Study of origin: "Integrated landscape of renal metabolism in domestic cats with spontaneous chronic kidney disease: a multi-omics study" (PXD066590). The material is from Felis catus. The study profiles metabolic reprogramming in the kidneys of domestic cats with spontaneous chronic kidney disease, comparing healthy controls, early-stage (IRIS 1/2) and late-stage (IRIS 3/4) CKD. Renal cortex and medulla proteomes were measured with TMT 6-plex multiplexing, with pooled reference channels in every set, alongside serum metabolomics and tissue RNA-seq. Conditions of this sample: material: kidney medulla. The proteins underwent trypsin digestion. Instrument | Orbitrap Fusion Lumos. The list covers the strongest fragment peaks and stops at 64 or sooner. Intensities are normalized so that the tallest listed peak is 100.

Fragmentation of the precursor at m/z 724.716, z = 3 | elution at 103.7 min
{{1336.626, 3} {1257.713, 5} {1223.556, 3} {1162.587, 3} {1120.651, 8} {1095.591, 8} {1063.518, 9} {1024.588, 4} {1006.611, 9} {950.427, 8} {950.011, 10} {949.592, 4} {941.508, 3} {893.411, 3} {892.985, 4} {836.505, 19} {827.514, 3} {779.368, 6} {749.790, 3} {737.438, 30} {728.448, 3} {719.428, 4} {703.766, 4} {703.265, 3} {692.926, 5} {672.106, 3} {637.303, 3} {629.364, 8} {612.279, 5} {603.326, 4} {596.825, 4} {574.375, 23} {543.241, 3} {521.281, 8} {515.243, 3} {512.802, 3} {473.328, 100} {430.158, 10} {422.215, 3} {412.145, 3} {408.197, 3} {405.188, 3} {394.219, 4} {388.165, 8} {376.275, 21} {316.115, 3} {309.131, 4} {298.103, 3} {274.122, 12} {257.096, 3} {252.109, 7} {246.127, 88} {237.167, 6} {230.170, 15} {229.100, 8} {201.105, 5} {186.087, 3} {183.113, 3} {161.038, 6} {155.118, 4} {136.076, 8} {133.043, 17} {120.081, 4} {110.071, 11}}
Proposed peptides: {"C[Carbamidomethyl]INAEDIVHNGIVYTPK[TMT6plex]": "very high"}
Formula: C93[13C]4H155N24[15N]O29S; Explained intensity: 77%; Source protein: Pregnancy zone protein-like (PZP, A0ABI7YCX2); Precursor neutral mass: 2171.126 Da; Residues whose order the peaks leave open: C1-I2, A4-D6, I7-V8
Fragment annotation:
110.071 → H immonium
133.043 → a1
136.076 → Y immonium
186.087 → int. NA
230.170 → tag ion
237.167 → y2²⁺
246.127 → a2
252.109 → int. HN
274.122 → b2
298.103 → int. AED-H2O
309.131 → int. HNG
316.115 → int. AED
376.275 → y1
388.165 → b3
408.197 → int. VHNG
422.215 → int. HNGI
430.158 → int. NAED
473.328 → y2
574.375 → y3
612.279 → b11²⁺
629.364 → y9²⁺
703.265 → b6
719.428 → y4-H2O
737.438 → y4
836.505 → y5
892.985 → y14²⁺
949.592 → y6
950.011 → y15²⁺
1006.611 → y7
1120.651 → y8
1223.556 → b11
1257.713 → y9
1336.626 → b12